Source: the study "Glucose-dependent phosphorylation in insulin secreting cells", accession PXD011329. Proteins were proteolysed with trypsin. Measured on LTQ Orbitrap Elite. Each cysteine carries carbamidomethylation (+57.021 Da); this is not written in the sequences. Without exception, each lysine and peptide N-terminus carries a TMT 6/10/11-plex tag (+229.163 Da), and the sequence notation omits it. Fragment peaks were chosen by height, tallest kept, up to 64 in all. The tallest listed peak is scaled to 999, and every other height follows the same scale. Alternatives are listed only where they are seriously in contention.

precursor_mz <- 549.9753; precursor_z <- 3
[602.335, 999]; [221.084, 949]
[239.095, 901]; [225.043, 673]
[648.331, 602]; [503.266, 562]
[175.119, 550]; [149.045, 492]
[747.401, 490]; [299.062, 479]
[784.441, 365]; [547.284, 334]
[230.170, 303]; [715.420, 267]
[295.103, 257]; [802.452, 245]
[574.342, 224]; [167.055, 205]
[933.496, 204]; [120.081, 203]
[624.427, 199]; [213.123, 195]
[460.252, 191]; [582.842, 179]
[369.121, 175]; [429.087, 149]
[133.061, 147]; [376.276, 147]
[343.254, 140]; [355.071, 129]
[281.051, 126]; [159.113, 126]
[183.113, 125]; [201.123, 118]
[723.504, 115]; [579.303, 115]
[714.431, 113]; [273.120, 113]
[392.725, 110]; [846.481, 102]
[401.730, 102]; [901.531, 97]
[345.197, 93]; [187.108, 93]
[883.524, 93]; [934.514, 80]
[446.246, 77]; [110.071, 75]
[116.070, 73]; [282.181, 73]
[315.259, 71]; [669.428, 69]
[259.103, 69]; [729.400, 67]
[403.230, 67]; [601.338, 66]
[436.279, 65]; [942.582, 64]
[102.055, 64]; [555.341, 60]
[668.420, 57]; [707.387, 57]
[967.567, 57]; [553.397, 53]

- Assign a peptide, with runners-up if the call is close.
  DTGVISVVTSGLDR
Chance of being right: 99%
Lower-ranked matches: none

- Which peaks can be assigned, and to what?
  - y1, 175.119
- intact tag, 230.170
- y2-NH3, 273.120
- b1, 345.197
- y3, 403.230
- b2, 446.246
- y4, 460.252
- b3, 503.266
- y5, 547.284
- a4, 574.342
- b4, 602.335
- y6, 648.331
- b5, 715.420
- y7, 747.401
- b6-H2O, 784.441
- b6, 802.452
- y9, 933.496